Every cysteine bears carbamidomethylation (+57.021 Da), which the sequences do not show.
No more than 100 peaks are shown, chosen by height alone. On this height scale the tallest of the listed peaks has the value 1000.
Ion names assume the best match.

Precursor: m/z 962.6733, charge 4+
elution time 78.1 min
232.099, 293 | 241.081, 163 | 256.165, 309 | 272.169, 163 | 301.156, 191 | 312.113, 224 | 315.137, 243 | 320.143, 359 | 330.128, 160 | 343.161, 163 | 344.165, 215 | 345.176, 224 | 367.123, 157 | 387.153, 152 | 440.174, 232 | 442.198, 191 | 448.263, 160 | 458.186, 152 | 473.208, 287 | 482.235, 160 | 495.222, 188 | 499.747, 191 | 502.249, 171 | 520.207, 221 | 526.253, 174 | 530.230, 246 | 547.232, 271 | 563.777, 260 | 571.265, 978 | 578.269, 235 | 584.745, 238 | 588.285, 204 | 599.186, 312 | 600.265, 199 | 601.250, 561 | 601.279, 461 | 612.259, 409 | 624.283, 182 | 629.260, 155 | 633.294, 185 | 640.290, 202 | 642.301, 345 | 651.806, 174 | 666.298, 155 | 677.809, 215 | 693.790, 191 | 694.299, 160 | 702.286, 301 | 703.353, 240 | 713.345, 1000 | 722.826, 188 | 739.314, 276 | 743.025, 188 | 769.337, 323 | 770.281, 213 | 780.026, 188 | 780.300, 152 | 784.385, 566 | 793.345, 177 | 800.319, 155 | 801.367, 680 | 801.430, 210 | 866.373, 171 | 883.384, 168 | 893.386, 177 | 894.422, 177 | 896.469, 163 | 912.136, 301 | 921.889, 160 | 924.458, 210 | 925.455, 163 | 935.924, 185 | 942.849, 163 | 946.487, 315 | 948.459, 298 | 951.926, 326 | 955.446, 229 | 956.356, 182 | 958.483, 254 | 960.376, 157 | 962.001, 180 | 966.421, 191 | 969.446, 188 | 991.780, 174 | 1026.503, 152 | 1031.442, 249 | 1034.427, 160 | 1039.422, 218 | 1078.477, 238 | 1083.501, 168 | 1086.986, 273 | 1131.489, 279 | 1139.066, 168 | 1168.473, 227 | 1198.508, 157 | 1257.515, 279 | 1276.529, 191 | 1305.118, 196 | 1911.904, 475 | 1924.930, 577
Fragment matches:
mz,ion
320.143,y(3) +TEA
387.153,b(4)
458.186,b(5) +A
571.265,b(6) +I
642.301,b(7) +A
713.345,b(8) +A
784.385,b(9) +A
1257.515,y(12)-H2O
440.174,b(5)-H2O
924.458,b(11)-H2O
925.455,b(11)-H2O iso1
First choice: AEADAIAAASATEEAATEEVAEAAEEAPAAEENNETTEA
Confidence in the match: uncertain, 60%
Observed mass: 3846.664 Da

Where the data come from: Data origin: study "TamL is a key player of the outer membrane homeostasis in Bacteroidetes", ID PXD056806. Sample organism: Flavobacterium johnsoniae. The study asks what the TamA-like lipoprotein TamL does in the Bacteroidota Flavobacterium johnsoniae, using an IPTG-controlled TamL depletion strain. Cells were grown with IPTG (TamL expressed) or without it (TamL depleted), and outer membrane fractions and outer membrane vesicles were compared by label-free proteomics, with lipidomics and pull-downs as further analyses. Sample conditions: medium: CYE medium. Proteins were subjected to digestion with trypsin. Spectrometer: timsTOF Pro.